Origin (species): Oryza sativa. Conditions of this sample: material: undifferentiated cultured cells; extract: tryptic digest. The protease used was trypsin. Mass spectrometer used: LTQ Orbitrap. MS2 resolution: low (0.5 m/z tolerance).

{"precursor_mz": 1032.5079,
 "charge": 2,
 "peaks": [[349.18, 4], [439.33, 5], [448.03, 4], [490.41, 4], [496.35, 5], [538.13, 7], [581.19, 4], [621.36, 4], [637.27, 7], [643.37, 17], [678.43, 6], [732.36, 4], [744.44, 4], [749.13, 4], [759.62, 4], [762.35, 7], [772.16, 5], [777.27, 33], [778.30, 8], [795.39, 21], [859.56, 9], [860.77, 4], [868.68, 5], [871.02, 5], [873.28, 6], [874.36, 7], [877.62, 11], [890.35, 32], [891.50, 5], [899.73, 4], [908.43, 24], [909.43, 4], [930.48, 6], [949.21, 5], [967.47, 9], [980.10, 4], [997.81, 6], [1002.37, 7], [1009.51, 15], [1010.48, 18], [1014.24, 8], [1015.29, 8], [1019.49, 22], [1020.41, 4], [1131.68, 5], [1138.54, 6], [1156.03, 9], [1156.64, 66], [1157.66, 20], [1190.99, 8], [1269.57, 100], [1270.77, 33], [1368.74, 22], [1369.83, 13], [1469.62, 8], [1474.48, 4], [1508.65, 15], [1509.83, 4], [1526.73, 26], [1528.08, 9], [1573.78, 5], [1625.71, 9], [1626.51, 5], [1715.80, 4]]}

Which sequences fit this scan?
YFQVGTVIEPASEFFSSR, 0.99

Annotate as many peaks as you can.
349.18: y_3 +SSR
496.35: y_4 +F
643.37: y_5 +F
772.16: y_6 +E
859.56: y_7 +S
930.48: y_8 +A
1156.64: y_10 +EP
1269.57: y_11 +I
1368.74: y_12 +V
1469.62: y_13 +T
1526.73: y_14 +G
1625.71: y_15 +V
877.62: y_16 2+ +Q
439.33: b_3 +YFQ
538.13: b_4 +V
795.39: b_7 +GTV
908.43: b_8 +I
1715.80: b_15
1010.48: y_9-NH3
1138.54: y_10-H2O
1508.65: y_14-H2O
678.43: b_6-H2O
777.27: b_7-H2O
890.35: b_8-H2O
1019.49: b_9-H2O
1009.51: y_9-H2O or a_9
909.43: b_8 iso1
1157.66: y_10 iso1
1270.77: y_11 iso1
1369.83: y_12 iso1

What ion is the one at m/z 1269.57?
Peak m/z 1269.57 -> y_11: the last 11 residues (IEPASEFFSSR), charge 1+.

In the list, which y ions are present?
y3, y4, y5, y6, y7, y8, y10, y11, y12, y13, y14, y15 and y16.

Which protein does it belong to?
Acidic 82 kDa protein-like (Os02g0730500, Q0DXW0), residues 119 to 136.

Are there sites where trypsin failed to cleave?
Zero.